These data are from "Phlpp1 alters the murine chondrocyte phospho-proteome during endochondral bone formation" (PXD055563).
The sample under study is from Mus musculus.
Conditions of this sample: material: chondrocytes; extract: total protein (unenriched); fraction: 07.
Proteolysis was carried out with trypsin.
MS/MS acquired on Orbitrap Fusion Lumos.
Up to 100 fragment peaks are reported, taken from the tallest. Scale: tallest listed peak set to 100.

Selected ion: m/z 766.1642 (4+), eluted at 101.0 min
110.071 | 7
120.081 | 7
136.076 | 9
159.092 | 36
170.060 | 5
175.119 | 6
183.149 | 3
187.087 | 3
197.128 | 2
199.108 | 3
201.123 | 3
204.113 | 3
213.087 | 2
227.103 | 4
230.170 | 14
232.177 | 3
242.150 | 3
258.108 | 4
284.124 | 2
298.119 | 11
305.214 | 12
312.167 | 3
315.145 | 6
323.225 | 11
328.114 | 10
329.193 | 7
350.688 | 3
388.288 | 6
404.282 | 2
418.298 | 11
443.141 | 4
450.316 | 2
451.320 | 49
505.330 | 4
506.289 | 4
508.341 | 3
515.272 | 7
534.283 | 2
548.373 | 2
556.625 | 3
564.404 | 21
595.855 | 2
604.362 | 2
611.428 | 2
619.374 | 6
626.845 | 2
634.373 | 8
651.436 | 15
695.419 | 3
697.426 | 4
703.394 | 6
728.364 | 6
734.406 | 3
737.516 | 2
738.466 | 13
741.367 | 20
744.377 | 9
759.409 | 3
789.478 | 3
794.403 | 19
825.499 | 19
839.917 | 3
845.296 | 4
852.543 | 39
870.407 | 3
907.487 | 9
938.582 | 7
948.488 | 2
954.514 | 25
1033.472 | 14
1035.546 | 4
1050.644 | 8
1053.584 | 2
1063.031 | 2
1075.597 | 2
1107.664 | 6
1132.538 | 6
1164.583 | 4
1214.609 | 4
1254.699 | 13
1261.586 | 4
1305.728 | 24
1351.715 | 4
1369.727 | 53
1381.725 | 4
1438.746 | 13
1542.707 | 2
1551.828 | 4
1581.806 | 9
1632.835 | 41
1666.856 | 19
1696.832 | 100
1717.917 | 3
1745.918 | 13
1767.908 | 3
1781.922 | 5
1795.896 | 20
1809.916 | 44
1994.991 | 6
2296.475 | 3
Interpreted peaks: 159.09 is imm W | 199.11 is internal PT | 201.12 is internal LS | 213.09 is internal DP | 242.15 is internal QL | 305.21 is whole tag | 315.15 is internal WQ | 328.11 is internal DPD | 443.14 is internal DPDD | 451.32 is y1 | 564.40 is y2 | 651.44 is y3 | 737.52 is b1 | 738.47 is y4 | 825.50 is y5 | 839.92 is b10-H2O++ | 852.54 is b2 | 938.58 is y6 | 1050.64 is b4 | 1107.66 is b5 | 1254.70 is b6 | 1305.73 is b7-CH4SO | 1351.72 is b7-H2O | 1369.73 is b7 | 1581.81 is b9 | 1632.84 is b10-CH4SO | 1696.83 is b10 | 1745.92 is b11-CH4SO | 1781.92 is a11 | 1809.92 is b11
What it could be: {"[TMTpro]-K[TMTpro]DPTGM[Oxidation]DPDDIWQLSSSLK[TMTpro]": 0.99}
Modifications: a TMTpro tag on the N-terminus, a TMTpro tag on K1, oxidation on M6 and a TMTpro tag on K19
Theoretical neutral mass: 3060.6259 Da
Mass error: +0.6 ppm
Explained intensity: 58%
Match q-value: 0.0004
Protein: Signal peptidase complex subunit 2 (Spcs2, Q9CYN2)
Location: 146-164
Taxon: Mus musculus
Neutral mass: 3060.628 Da
Residues whose order the peaks leave open: P3-T4, P8-D9, W12-Q13
Another precursor seems to contribute: [TMTpro]-LSEC[Carbamidomethyl]LQEVYEPEWPGR, charge 3, m/z 766.05; its peaks: 175.12 is y1 | 329.19 is y3 | 505.33 is b2 | 515.27 is y4 | 634.37 is b3 | 741.37 is y6 | 794.40 is b4 | 870.41 is y7 | 907.49 is b5 | 1033.47 is y8 | 1035.55 is b6 | 1132.54 is y9 | 1164.58 is b7 | 1261.59 is y10